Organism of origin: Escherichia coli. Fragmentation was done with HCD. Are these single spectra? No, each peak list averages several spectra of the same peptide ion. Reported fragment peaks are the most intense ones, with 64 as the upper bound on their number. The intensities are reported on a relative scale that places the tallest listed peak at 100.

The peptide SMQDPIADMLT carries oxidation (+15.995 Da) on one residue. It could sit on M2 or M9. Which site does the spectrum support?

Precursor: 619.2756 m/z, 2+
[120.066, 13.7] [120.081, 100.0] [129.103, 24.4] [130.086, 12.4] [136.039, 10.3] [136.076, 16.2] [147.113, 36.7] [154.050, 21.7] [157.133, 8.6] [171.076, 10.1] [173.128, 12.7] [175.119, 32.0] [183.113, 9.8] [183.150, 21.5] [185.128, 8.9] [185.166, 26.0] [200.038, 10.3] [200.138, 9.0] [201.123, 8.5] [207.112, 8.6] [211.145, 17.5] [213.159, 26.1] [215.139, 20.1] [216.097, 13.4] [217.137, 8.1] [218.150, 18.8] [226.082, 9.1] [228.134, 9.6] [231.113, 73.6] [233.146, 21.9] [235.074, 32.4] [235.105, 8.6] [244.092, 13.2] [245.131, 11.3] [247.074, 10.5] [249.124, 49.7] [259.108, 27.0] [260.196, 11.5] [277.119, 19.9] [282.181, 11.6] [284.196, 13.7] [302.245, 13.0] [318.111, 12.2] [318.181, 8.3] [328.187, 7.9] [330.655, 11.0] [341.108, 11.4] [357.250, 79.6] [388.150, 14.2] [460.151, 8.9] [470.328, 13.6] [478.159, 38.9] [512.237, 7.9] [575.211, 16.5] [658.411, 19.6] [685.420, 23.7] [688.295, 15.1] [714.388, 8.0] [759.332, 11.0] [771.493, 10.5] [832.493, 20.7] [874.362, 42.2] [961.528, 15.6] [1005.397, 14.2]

Position of the modification: M2. Written out: SM(+15.99)QDPIADMLT. What is seen for b2 at 235.074, b4 at 478.159 and b8 at 874.362 fits M2 and does not fit M9.

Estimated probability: 0.99
Fragment annotation:
- 120.066: y1
- 171.076: b2-CH4SO
- 215.139: y2-H2O
- 233.146: y2
- 235.074: b2
- 460.151: b4-H2O
- 478.159: b4
- 575.211: b5
- 688.295: b6
- 759.332: b7
- 874.362: b8
- 1005.397: b9